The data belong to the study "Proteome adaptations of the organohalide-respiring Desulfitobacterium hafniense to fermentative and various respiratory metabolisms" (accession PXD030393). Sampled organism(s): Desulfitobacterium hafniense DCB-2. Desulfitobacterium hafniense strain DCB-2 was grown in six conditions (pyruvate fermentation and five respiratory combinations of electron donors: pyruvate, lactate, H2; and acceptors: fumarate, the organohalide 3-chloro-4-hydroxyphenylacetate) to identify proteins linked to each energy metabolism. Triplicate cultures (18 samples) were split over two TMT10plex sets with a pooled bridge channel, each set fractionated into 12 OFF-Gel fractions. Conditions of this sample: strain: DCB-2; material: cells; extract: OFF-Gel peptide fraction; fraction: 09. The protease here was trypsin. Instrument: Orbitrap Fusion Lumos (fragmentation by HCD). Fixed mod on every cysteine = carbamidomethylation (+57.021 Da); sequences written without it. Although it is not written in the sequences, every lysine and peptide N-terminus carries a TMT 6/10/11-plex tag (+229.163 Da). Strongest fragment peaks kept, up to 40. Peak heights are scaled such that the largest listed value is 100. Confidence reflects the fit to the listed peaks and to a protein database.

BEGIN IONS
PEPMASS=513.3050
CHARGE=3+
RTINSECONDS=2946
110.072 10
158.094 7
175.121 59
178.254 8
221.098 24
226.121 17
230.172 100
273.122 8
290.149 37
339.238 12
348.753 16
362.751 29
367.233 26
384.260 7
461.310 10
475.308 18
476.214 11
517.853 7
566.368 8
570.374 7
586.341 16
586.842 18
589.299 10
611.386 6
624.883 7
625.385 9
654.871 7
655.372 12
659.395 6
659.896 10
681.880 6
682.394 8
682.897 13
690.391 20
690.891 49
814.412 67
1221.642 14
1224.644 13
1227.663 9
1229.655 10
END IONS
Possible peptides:
- HKPQIGEDR, probability 99%
Error: +10.0 ppm
Explained intensity: 64%
Bonds covered: 6 of 8
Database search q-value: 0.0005
Source protein: Nitrous oxide-stimulated promoter (Dhaf_0801, B8FWX8)
Location: 103-111
Species: Desulfitobacterium hafniense
Neutral mass: 1536.893 Da
Labelled peaks: 110.072 imm H | 158.094 y1-NH3+ | 175.121 y1+ | 226.121 PQ internal | 230.172 cleaved tag | 273.122 y2-NH3+ | 290.149 y2+ | 339.238 a1+ | 362.751 b2++ | 367.233 b1+ | 475.308 b4++ | 476.214 y4+ | 586.341 y8++ | 586.842 y8++ M+1 | 589.299 y5+ | 624.883 b7++ | 625.385 b7++ M+1 | 682.394 b8++ | 814.412 y7+